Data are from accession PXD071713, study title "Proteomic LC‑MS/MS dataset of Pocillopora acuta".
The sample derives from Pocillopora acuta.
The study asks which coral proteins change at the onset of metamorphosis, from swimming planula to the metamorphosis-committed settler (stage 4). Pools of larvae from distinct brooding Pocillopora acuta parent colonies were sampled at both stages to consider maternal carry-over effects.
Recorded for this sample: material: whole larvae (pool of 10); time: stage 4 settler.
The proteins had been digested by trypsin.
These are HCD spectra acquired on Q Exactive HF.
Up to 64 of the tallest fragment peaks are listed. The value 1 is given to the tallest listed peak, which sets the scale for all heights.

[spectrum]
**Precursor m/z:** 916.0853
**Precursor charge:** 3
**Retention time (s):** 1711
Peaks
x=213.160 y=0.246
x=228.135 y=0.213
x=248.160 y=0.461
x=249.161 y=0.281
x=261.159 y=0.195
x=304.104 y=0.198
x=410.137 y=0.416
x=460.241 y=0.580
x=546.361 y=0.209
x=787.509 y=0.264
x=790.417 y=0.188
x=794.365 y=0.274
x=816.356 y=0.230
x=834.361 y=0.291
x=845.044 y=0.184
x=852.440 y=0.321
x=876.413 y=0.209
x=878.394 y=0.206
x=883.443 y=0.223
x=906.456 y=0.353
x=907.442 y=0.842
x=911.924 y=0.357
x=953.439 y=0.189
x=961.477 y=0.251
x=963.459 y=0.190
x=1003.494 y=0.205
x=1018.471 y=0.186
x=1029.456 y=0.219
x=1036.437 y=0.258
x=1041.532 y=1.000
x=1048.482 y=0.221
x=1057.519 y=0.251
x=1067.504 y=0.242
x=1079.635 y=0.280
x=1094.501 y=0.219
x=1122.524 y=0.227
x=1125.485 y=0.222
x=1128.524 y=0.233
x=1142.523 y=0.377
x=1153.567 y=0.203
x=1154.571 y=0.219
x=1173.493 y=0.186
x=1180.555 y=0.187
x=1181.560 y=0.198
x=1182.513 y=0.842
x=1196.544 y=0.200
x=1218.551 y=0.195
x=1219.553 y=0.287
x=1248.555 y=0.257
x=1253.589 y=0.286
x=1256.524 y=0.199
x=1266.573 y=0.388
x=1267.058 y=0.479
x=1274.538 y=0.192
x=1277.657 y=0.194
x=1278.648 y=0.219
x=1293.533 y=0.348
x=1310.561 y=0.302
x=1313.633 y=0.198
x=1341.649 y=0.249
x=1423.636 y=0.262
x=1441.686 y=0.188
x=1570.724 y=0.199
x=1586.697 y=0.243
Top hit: IFSEHDADNSGTMDM(+15.99)YELQSALKK, moderate; or IFSEHDADNSGTM(+15.99)DMYELQSALKK, very weak
Positional isomers that this scan does not fully resolve.
Source protein: Calpain 9 (PMEA_00035634, A0AAU9Y0C7) | Precursor neutral mass: 2745.234 Da
Peaks accounted for under the best match:
y16-H2O++ 907.44
y7 787.51
y11 1341.65
y5 546.36
y23+++ 878.39
b12-H2O 1256.52
b2 261.16
b12 1274.54
b11 1173.49
Probably mixed in: DFM(+15.99)IQGGDFTNGDGTGGK [z=2] - b3 410.14, y10 953.44, y12 1125.49, y13 1182.51, y14 1310.56